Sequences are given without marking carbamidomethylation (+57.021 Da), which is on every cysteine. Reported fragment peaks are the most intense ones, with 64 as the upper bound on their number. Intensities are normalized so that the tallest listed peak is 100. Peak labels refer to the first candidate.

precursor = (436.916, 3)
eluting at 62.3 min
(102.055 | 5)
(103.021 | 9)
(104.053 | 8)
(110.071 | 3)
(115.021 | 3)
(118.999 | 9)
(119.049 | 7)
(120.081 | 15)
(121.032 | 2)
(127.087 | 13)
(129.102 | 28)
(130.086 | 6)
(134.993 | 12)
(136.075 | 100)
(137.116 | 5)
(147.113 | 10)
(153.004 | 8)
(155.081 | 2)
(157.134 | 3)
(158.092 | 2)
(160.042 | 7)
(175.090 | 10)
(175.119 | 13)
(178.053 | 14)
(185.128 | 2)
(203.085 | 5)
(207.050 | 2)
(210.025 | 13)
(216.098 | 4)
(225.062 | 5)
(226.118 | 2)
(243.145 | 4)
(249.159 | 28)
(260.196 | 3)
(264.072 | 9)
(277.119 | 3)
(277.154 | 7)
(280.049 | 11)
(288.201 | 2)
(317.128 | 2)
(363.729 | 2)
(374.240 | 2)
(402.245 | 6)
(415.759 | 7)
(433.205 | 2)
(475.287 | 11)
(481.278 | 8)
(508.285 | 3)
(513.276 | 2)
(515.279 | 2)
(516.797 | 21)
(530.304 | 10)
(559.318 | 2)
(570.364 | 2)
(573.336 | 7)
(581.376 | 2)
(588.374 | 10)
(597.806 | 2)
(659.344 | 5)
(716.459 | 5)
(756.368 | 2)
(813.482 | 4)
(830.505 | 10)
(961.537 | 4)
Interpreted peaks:
* 147.11 = y1 +K
* 260.20 = y2 +I
* 374.24 = y3 +N
* 475.29 = y4 +T
* 588.37 = y5 +L
* 716.46 = y6 +K
* 830.51 = y7 +N
* 415.76 = y7^2
* 961.54 = y8 +M
* 481.28 = y8^2
* 516.80 = y9^2 +A
* 573.34 = y10^2 +L
* 277.15 = b2 +YL
* 129.10 = y1-H2O
* 130.09 = y1-NH3
* 570.36 = y5-H2O
* 813.48 = y7-NH3
* 508.29 = y9-NH3^2
* 249.16 = a2
* 157.13 = int(LA-CO)
* 175.09 = int(AM-CO)
* 185.13 = int(LA)
* 203.09 = int(AM)
* 216.10 = int(TN)
* 243.15 = int(NK)
* 317.13 = int(AMN)
* 104.05 = Imm-M
* 136.08 = Imm-Y
Candidate sequences:
* YLAMNKLTNIK, 99%
Modified residues: none; Calculated monoisotopic mass: 1307.7271 Da; Protein: Histidine--tRNA ligase, cytoplasmic (HARS1, P12081); Species: Homo sapiens; Neutral mass: 1307.726 Da

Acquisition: This one is from Homo sapiens. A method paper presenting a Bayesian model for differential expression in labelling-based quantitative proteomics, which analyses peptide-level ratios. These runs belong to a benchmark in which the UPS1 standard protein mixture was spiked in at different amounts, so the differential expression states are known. Recorded for this sample: material: UPS1 protein standard spike-in; dose: 600 fmol UPS1; method: Q Exactive shotgun LC-MS/MS. Digest: trypsin. Fragmentation by HCD.